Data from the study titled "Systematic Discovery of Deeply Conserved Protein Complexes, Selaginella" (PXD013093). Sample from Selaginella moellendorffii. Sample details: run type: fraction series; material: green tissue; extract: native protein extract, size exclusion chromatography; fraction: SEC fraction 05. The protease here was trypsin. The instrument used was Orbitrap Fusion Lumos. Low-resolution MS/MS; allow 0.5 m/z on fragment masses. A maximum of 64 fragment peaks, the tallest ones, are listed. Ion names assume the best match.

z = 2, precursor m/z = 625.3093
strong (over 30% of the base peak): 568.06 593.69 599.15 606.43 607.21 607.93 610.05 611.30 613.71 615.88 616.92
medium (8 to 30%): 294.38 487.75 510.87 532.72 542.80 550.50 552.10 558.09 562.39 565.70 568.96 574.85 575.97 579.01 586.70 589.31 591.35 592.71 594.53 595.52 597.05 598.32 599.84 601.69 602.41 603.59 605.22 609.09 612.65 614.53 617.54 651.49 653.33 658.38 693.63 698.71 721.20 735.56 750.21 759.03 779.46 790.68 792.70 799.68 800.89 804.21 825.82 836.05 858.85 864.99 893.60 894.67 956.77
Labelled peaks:
  294.38 y(2) +M[Oxidation]K
  552.10 y(4) +EE
  651.49 y(5) +V
  779.46 y(6) +K
  893.60 y(7) +N
  568.06 y(10)++ +AAV
  599.15 b(6)
  615.88 prec-H2O++
What it could be:
* DAAVNKVEEM[Oxidation]K, 0.95
Mods: oxidation on M10; Formula: C51H88N14O20S; Monoisotopic mass: 1248.6020 Da; Backbone bonds with an ion: 6 of 10; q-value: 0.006; From protein: Cyanobacterial aminoacyl-tRNA synthetase CAAD domain-containing protein (SELMODRAFT_423707, D8SMM1); Neutral mass: 1248.604 Da; Residues the ladder does not order: A2-V4, M10-K11